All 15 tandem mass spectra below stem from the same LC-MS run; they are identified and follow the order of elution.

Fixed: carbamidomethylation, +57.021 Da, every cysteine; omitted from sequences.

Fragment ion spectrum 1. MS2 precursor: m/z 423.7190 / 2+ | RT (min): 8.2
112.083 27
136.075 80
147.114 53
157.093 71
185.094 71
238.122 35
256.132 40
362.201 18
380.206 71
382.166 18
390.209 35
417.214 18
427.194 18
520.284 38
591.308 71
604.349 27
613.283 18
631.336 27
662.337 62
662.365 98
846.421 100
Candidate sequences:
- SPAASASGAK 99%
Molecular formula: C34H59N11O14
Annotation:
- b2, 185.094
- y9^2, 380.206
- y7, 591.308
- y8, 662.337
- y1, 147.114
- b3, 256.132
- y6, 520.284
- b3-18, 238.122
- y4, 362.201

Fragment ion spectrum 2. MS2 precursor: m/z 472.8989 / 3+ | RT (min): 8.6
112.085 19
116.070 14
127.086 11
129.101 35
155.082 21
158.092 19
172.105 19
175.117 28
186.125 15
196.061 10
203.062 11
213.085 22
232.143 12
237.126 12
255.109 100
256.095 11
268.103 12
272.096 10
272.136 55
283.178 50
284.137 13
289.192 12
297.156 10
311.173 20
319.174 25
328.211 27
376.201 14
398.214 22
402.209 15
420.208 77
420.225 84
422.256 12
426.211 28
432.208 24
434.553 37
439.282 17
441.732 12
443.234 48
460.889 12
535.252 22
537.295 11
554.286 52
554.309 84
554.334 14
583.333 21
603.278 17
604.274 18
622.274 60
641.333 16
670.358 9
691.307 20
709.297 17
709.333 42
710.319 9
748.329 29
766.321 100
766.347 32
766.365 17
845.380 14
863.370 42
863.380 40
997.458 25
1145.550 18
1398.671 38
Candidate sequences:
- KWSAADVPDQSGR 90%
Molecular formula: C60H93N19O21
Annotation:
- y1, 175.117
- y3, 319.174
- y10-18, 997.458
- immonium R-17, 112.085
- b2^2, 158.092
- b3, 402.209
- y2, 232.143
- b4^2, 237.126

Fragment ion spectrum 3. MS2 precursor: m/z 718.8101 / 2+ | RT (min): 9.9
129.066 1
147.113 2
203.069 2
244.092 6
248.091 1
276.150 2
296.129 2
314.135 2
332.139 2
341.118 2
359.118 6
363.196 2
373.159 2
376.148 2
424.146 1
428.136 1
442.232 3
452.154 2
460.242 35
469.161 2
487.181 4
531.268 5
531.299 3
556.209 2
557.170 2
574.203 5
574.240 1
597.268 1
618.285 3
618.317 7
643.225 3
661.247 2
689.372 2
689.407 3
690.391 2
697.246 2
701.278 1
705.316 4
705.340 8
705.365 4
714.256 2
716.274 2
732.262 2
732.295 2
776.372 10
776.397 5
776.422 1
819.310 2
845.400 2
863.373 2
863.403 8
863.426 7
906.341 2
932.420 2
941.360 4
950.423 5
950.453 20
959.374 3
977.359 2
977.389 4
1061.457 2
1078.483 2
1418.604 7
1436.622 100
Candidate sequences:
- GADDQSSASSAPSEK 99%
Molecular formula: C55H89N17O28
Annotation:
- y4, 460.242
- y10, 950.453
- y8, 776.372
- y9, 863.403
- y7, 705.340
- y6, 618.317
- b4, 359.118
- b3, 244.092
- y5, 531.268
- b6, 574.203
- b5, 487.181
- b11, 977.389
- y4-18, 442.232
- b11-18, 959.374
- b7-18, 643.225
- b5-18, 469.161
- y11-17, 1061.457
- b6-18, 556.209
- b10, 906.341
- b7, 661.247
- b8-18, 714.256
- int. PSE, 314.135
- y2, 276.150
- y1, 147.113
- b9, 819.310
- y10-18, 932.420
- y11, 1078.483
- y9-18, 845.400
- y12^2, 597.268
- b2, 129.066

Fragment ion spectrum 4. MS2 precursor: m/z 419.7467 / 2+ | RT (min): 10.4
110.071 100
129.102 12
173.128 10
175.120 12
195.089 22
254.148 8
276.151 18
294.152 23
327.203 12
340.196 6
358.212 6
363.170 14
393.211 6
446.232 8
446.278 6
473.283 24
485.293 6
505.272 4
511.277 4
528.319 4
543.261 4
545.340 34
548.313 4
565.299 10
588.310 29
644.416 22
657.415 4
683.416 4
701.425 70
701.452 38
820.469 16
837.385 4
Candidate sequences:
- HGVVATVR 99%
Molecular formula: C36H63N13O10
Annotation:
- immonium H, 110.071
- y7, 701.425
- y5, 545.340
- b3, 294.152
- b2, 195.089
- y6, 644.416
- b3-18, 276.151
- int. GVVA, 327.203
- y1, 175.120
- b6, 565.299
- y3-17, 358.212
- y4, 446.278
- y5-17, 528.319
- y7-18, 683.416

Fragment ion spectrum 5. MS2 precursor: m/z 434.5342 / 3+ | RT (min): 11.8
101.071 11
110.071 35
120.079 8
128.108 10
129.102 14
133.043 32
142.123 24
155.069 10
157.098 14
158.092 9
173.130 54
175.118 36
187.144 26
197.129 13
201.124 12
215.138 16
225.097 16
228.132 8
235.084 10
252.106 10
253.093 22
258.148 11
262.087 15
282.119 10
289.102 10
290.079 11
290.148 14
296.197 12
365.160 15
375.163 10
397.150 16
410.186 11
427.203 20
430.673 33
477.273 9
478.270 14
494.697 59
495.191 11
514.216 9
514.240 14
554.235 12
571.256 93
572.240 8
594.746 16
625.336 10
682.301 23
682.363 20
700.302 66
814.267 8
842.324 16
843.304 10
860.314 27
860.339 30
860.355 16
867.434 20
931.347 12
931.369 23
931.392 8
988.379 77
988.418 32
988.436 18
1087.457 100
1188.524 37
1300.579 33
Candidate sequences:
- ITVGACEGSHDR 99%
Molecular formula: C51H84N18O20S
Annotation:
- y10, 1087.457
- y5, 571.256
- y9, 988.379
- y6, 700.302
- y9^2, 494.697
- int. TV-28, 173.130
- y11, 1188.524
- y1, 175.118
- immonium H, 110.071
- y7^2, 430.673
- immonium C(cam), 133.043
- y7, 860.339
- a2, 187.144
- y6-18, 682.301
- y8, 931.369
- int. HD, 253.093
- y3, 427.203
- int. SH, 225.097
- b2, 215.138
- y11^2, 594.746
- y7-18, 842.324
- int. CE-28, 262.087
- y4, 514.240
- int. VG-28, 129.102
- int. VG, 157.098
- y2, 290.148
- b2-18, 197.129
- int. TV, 201.124
- b3-18, 296.197
- y5-17, 554.235
- y3-17, 410.186
- int. CE, 290.079
- int. GSH, 282.119
- y7-17, 843.304
- y1-17, 158.092
- int. VGA, 228.132

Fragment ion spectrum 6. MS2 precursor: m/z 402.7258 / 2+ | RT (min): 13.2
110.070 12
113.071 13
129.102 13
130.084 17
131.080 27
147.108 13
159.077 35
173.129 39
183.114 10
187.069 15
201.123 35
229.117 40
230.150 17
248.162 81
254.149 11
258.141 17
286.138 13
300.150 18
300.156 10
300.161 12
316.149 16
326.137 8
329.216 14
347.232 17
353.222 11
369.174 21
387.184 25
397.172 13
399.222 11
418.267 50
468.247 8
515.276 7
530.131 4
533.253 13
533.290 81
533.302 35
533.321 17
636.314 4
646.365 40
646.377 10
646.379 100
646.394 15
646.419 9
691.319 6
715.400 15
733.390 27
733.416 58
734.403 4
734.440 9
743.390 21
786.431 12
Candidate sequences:
- ASLDAVTK 99%
Molecular formula: C34H61N9O13
Annotation:
- y2, 248.162
- y5, 533.290
- y7, 733.416
- y4, 418.267
- int. LD, 229.117
- b2, 159.077
- y4-17^2, 201.123
- a2, 131.080
- b4, 387.184
- b4-18, 369.174
- y1-17, 130.084
- y2-18, 230.150
- y3, 347.232
- y5-18^2, 258.141
- int. SLD, 316.149
- y7-18, 715.400
- y3-18, 329.216
- y1-18, 129.102
- int. DAV, 286.138
- b3-18, 254.149
- int. LDAV, 399.222
- y6, 646.377
- int. LDA, 300.156
- y5-18, 515.276

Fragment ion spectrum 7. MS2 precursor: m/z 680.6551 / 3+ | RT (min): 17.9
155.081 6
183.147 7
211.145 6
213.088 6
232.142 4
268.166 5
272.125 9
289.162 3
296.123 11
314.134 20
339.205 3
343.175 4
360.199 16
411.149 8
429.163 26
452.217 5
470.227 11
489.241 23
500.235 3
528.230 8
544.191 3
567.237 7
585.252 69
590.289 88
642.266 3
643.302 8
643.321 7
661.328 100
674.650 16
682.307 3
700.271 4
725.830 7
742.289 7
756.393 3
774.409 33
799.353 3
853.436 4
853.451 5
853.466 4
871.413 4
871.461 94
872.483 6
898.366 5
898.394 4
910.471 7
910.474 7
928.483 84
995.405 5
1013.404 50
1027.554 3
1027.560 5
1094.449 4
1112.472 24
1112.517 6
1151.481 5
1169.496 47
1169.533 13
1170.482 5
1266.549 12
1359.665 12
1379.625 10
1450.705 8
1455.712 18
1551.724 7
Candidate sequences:
- VGDPTDPDTDVGPLATEQGR 99%
Molecular formula: C84H134N24O35
Annotation:
- y6, 661.328
- y8, 871.461
- y5, 590.289
- y9, 928.483
- b6, 585.252
- b10, 1013.404
- b12, 1169.496
- y7, 774.409
- int. DPTD, 429.163
- b11, 1112.472
- y4, 489.241
- int. DPT, 314.134
- y14, 1455.712
- precursor-18^3, 674.650
- y3, 360.199
- b13, 1266.549
- b5, 470.227
- int. DPT-18, 296.123
- b14, 1379.625
- b3, 272.125
- int. PDTDV, 528.230
- y6-18, 643.321
- int. PL-28, 183.147
- y9-18, 910.474
- b6-18, 567.237
- b16, 1551.724
- int. PL, 211.145
- int. GP, 155.081
- int. DP, 213.088
- b9, 898.366
- y8-18, 853.451
- b12-18, 1151.481
- int. GPL, 268.166
- b10-18, 995.405
- b5-18, 452.217
- y2, 232.142
- y3-17, 343.175
- b11-18, 1094.449
- b7, 682.307
- int. GPLA, 339.205
- y7-18, 756.393
- y10, 1027.554

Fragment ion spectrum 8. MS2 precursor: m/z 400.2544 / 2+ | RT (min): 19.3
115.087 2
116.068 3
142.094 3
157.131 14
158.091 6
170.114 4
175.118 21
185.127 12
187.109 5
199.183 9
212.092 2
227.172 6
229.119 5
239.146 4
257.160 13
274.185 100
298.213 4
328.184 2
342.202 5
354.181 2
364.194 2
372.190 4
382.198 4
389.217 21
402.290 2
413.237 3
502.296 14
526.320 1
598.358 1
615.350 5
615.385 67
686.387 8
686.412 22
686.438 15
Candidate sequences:
- LALIDVR 99%
Molecular formula: C36H66N10O10
Annotation:
- y2, 274.185
- y5, 615.385
- y6, 686.412
- y1, 175.118
- y3, 389.217
- y4, 502.296
- a2, 157.131
- y2-17, 257.160
- b2, 185.127
- int. LI, 227.172
- y1-17, 158.091
- int. LID, 342.202
- y3-17, 372.190
- b3, 298.213
- int. ALID, 413.237
- int. IDV, 328.184
- b5, 526.320
- y5-17, 598.358

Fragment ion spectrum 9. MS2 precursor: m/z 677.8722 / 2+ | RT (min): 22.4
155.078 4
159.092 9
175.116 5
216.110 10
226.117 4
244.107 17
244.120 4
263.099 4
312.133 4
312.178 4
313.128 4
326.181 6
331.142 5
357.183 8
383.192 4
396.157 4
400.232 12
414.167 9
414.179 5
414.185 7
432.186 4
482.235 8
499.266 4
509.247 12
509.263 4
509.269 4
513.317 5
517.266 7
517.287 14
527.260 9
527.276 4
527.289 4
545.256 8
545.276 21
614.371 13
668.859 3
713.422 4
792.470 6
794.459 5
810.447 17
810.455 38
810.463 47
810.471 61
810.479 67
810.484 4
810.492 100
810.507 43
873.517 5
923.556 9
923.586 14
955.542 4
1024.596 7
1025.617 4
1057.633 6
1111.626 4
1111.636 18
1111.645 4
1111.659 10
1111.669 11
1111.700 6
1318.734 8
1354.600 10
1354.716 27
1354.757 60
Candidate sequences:
- GWSTLPVTLGPAR 90%
Molecular formula: C62H99N17O17
Annotation:
- b5, 545.276
- b2, 244.107
- y6, 614.371
- y4, 400.232
- a2, 216.110
- b5-18, 527.260
- immonium W, 159.092
- y9, 923.556
- y10, 1024.596
- y3-17, 326.181
- y8-18, 792.470
- y5, 513.317
- y1, 175.116
- b3, 331.142
- b4-18, 414.179
- b9, 955.542
- b3-18, 313.128
- b4, 432.186
- y7, 713.422
- y8, 810.484
- y11, 1111.645
- precursor-18^2, 668.859

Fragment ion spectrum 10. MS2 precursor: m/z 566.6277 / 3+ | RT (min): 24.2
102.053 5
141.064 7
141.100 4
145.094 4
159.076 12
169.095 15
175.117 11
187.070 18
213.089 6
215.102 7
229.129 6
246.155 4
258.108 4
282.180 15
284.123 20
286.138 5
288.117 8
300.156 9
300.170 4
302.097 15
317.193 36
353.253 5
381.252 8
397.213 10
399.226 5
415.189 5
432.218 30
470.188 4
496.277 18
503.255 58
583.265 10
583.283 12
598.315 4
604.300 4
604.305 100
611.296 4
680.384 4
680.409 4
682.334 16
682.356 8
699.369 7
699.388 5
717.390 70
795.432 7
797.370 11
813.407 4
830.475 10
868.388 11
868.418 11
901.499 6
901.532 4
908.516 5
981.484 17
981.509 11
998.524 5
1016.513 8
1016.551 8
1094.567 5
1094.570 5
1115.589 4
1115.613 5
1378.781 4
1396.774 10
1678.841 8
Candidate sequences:
- GEDPALVDALLTADAAR 99%
Molecular formula: C72H120N20O27
Annotation:
- y6, 604.305
- y7, 717.390
- y5, 503.255
- y3, 317.193
- y4, 432.218
- int. DPA, 284.123
- b2, 187.070
- int. PALVD, 496.277
- b10, 981.484
- b7, 682.334
- int. PAL, 282.180
- b3, 302.097
- int. PA, 169.095
- a2, 159.076
- y1, 175.117
- b9, 868.418
- b8, 797.370
- y14, 1396.774
- b6, 583.265
- y8, 830.475
- int. DAL, 300.156
- int. TAD, 288.117
- y10, 1016.551
- int. VD, 215.102
- y7-18, 699.369
- y2-17, 229.129
- y9, 901.499
- int. VDA, 286.138
- y10-18, 998.524
- b11, 1094.570
- y4-17, 415.189
- immonium E, 102.053
- y11, 1115.613
- int. ADA, 258.108
- int. PA-28, 141.100
- y14-18, 1378.781
- b5, 470.188
- y3-17, 300.170
- y2, 246.155

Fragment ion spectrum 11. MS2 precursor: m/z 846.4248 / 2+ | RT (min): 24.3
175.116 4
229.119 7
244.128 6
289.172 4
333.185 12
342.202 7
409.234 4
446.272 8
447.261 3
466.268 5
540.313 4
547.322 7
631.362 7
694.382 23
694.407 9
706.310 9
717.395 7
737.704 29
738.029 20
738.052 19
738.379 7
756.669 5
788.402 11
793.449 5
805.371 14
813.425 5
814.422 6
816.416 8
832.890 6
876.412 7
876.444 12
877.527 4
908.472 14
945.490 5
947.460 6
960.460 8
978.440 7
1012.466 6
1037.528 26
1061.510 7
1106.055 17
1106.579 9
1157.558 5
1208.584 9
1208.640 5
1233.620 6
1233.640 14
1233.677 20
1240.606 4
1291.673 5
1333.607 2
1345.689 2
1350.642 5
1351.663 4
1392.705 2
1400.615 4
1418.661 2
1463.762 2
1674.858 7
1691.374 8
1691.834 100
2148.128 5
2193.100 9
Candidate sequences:
- VELAAFNAAVTDWER 90%
Molecular formula: C76H114N20O24
Annotation:
- precursor, 1691.834
- y6, 805.371
- y10, 1208.584
- y5, 706.310
- b8, 816.416
- y7, 876.412
- b3, 342.202
- b2, 229.119
- y9, 1061.510
- y8, 947.460
- y12, 1350.642
- b5-18, 466.268
- y1, 175.116
- y12-17, 1333.607

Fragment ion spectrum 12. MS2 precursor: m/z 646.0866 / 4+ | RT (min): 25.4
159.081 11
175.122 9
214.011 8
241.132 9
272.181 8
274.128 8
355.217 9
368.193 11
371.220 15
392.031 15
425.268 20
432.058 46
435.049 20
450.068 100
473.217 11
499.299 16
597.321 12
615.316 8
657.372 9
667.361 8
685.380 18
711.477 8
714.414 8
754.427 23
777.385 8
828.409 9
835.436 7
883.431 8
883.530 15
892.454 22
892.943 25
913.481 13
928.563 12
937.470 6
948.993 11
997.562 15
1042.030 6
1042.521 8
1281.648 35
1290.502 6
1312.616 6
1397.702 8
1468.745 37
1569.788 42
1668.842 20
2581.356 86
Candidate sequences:
- VGGTALWLDVTADDAVDKISEHLR 90%
Molecular formula: C113H181N31O38
Annotation:
- precursor, 2581.356
- y14, 1569.788
- y13, 1468.745
- b13-18, 1281.648
- y6, 754.427
- y16^2, 892.454
- y3, 425.268
- y15, 1668.842
- b7, 685.380
- b6, 499.299
- y8, 997.562
- b9, 913.481
- b5-18, 368.193
- y17^2, 948.993
- a7, 657.372
- y1, 175.122
- b7-18, 667.361
- y16-18^2, 883.431
- y12, 1397.702
- y18^2, 1042.030

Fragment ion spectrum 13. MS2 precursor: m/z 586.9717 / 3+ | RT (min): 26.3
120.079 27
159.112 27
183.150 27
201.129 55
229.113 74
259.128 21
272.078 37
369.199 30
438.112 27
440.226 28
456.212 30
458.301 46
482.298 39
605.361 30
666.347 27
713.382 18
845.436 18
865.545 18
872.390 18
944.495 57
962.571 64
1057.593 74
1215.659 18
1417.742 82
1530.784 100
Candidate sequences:
- DLLSDSALVDTFLHGR 90%
Molecular formula: C77H123N21O26
Annotation:
- y14, 1530.784
- y9, 1057.593
- y8, 944.495
- y3, 369.199
- immonium F, 120.079
- y6-17, 713.382
- y7, 845.436
- y11, 1215.659

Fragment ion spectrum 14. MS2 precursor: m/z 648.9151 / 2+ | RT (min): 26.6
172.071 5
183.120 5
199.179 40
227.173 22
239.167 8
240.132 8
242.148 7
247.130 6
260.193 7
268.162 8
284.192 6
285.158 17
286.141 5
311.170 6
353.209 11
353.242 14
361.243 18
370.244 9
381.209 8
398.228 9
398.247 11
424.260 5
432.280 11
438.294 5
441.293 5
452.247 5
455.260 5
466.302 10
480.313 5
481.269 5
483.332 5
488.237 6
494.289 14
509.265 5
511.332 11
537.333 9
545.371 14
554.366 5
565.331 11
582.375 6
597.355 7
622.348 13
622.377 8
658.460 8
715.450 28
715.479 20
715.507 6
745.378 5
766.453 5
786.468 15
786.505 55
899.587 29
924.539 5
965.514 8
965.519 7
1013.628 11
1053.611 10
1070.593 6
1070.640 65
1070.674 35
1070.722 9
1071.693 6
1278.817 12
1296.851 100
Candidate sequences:
- LIGNLAGLLATLK 99%
Molecular formula: C60H109N15O16
Annotation:
- y11, 1070.640
- y8, 786.505
- a2, 199.179
- y9, 899.587
- b2, 227.173
- y7, 715.479
- y3, 361.243
- y5, 545.371
- b5-17, 494.289
- b7-17, 622.348
- b4, 398.247
- y4, 432.280
- b5, 511.332
- y10, 1013.628
- b6-17, 565.331
- y11-17, 1053.611
- a4, 370.244
- b4-17, 381.209
- y6, 658.460
- int. LAG, 242.148
- y2, 260.193
- b3, 284.192
- int. GN, 172.071
- y9-18^2, 441.293

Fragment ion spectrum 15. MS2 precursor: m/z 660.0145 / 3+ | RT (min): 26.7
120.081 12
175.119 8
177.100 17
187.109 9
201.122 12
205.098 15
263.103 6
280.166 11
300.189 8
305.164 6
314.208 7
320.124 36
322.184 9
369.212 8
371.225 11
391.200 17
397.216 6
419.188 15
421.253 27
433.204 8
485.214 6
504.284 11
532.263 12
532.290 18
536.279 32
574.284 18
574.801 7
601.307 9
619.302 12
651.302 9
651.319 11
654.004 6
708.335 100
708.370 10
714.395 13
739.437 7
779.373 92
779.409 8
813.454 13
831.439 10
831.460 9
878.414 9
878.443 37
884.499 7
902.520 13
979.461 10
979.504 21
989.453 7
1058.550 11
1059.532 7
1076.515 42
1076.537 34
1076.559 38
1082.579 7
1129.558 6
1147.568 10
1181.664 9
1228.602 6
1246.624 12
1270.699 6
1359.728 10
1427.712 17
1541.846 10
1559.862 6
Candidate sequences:
- GFDVLSIVAPTVAGDDVFR 99%
Molecular formula: C90H140N22O28
Annotation:
- y6, 708.335
- y7, 779.373
- y8, 878.443
- b3, 320.124
- y10, 1076.537
- y4, 536.279
- y3, 421.253
- y9, 979.504
- y11^2, 574.284
- a2, 177.100
- a4, 391.200
- b4, 419.188
- b2, 205.098
- b7-18, 714.395
- b8-18, 813.454
- int. LS, 201.122
- y12, 1246.624
- b6, 619.302
- immonium F, 120.081
- int. SIVA, 371.225
- y13, 1359.728
- y11, 1147.568
- y15-18, 1541.846
- y2, 322.184
- b8, 831.460
- b6-18, 601.307
- y5, 651.302
- b12-18, 1181.664
- int. VLS, 300.189
- int. VAPT, 369.212
- y1, 175.119
- b9-18, 884.499
- int. LSI, 314.208
- b11-18, 1082.579
- y15, 1559.862
- b13, 1270.699
- int. FD, 263.103
- precursor-18^3, 654.004
- y2-17, 305.164
- y11-18, 1129.558

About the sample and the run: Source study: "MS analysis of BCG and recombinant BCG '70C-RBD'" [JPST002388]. The sample: organism: Mycobacterium bovis BCG; medium: Sauton medium; extract: SDS-PAGE gel band, in-gel trypsin digest. enzyme=trypsin. Instrument used: TripleTOF 5600.